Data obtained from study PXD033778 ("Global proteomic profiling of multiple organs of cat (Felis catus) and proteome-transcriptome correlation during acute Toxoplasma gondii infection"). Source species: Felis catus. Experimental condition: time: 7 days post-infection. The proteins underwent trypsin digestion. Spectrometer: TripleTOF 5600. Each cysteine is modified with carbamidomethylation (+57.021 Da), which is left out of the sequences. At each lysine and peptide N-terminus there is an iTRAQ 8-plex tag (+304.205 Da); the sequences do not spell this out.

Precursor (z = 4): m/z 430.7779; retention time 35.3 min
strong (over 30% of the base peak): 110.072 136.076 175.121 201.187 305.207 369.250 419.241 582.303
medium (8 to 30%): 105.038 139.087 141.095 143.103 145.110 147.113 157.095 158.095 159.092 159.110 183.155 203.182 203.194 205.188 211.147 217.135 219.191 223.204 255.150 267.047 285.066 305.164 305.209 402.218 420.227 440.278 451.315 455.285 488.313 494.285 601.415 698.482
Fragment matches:
158.10 → y1-NH3+
175.12 → y1+
455.29 → b3++
488.31 → y4+
601.42 → y5+
Leading candidate: DGKLPLLLSR
Reliability: 90%
Mods: only the fixed ones
Chemical formula: C64[13C]14H138N20[15N]2O20
Theoretical neutral mass: 1719.0868 Da
Precursor mass error: -2.5 ppm
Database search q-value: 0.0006
Observed mass: 1719.082 Da
Residues the ladder does not order: D1-K3, L4-P5, L7-S9